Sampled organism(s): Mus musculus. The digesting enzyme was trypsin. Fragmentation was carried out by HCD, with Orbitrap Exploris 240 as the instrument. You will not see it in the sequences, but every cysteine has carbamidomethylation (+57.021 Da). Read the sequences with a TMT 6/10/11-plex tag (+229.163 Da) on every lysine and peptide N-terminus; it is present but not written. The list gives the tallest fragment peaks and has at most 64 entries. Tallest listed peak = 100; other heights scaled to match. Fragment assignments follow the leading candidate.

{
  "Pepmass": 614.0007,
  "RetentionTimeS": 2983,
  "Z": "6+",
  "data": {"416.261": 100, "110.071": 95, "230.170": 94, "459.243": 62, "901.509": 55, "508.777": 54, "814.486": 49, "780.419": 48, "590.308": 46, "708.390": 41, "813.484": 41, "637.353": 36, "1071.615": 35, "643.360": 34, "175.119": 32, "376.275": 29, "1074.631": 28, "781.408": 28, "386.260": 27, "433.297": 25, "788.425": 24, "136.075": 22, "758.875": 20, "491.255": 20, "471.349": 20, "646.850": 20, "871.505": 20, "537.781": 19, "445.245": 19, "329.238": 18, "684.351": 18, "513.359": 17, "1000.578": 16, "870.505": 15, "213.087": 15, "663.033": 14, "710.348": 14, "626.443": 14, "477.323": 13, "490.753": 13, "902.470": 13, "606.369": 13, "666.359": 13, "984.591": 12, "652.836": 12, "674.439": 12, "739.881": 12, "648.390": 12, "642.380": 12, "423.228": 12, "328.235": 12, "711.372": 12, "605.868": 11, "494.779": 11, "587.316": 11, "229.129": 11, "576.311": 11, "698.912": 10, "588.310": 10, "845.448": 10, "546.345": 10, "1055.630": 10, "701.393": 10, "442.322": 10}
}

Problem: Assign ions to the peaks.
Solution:
- 376.275: y1 +K
- 477.323: y2 +T
- 637.353: y3 +C
- 708.390: y4 +A
- 845.448: y5 +H
- 423.228: y5(2+)
- 902.470: y6 +G
- 537.781: y8(2+) +TA
- 587.316: y9(2+) +V
- 652.836: y10(2+) +M
- 710.348: y11(2+) +N[Deamidated]
- 758.875: y12(2+) +P
- 663.033: y14(3+) +LK
- 643.360: b4
- 780.419: b5 +H
- 459.243: b6(2+) +H
- 508.777: b7(2+) +V
- 590.308: b8(2+) +Y
- 646.850: b9(2+) +L
- 711.372: b10(2+) +E
- 739.881: b11(2+) +G
- 781.408: b12-18(2+)
- 213.087: int PN[Deamidated]
- 471.349: int LK
- 110.071: immonium H
- 136.075: immonium Y
- 230.170: tag ion

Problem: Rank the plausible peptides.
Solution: ALNDHHVYLEGTLLKPN[Deamidated]MVTAGHACTK
Estimated probability: 98%

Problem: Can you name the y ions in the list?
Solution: y1, y2, y3, y4, y5, y6, y8, y9, y10, y11, y12 and y14.

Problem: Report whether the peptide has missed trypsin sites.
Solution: No site was missed.

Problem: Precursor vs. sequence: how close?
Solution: The mass error is -0.7 ppm, as the calculated m/z is 614.0011.